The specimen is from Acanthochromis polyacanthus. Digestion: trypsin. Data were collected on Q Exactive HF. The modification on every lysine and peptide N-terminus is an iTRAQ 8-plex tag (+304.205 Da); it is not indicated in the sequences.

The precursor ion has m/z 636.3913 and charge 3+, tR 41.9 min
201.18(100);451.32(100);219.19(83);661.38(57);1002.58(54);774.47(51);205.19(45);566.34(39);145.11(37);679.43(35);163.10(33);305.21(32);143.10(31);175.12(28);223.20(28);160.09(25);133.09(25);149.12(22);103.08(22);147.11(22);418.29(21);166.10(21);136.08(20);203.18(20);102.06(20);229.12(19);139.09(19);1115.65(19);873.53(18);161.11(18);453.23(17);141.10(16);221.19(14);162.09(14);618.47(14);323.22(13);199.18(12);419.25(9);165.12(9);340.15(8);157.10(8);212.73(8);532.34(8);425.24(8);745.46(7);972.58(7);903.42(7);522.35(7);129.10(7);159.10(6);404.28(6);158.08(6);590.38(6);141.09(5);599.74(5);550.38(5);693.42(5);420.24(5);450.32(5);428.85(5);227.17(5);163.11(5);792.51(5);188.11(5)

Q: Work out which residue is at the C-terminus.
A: K (lysine).

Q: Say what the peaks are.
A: 451.32: y1, 566.34: y2, 679.43: y3, 792.51: y4, 419.25: b1, 532.34: b2, 661.38: b3, 774.47: b4, 873.53: b5, 1002.58: b6, 1115.65: b7, 102.06: immonium E, 305.21: tag ion

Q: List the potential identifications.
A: NIEIVELLLDK - 0.99

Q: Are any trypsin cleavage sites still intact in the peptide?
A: Missed sites: 0.

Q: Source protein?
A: Kinase D-interacting substrate 220a (A0A3Q1EY58), residues 355 to 365 (other genes whose proteins hold it: 5).

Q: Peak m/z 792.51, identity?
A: Ion y4 is the peak at m/z 792.51: the last 4 residues (LLDK), charge 1+.